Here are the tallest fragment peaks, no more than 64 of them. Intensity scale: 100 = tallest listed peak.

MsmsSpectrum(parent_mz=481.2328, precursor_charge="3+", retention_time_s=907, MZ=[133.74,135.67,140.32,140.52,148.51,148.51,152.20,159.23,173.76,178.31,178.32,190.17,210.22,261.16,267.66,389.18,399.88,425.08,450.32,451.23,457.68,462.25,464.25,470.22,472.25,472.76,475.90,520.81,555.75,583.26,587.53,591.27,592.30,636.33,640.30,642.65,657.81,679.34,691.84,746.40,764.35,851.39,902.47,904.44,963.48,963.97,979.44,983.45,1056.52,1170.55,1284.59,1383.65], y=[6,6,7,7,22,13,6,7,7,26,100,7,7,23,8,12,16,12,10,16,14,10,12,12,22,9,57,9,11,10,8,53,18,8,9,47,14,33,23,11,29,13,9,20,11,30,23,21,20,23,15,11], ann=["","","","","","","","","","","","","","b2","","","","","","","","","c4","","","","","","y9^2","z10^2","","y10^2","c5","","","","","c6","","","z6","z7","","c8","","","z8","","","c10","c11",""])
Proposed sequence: FLADQSQPEHNR (0.99)
Mods: none; Elemental formula: C61H92N20O21; Calculated monoisotopic mass: 1440.6746 Da; Precursor error: +1.4 ppm; Intensity explained: 30%; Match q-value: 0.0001; Measured neutral mass: 1440.677 Da

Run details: Conditions of this sample: organism: Homo sapiens; method: Orbitrap Fusion Lumos, trypsin digest, EThcD. For digestion, trypsin was used. Fragmentation: EThcD.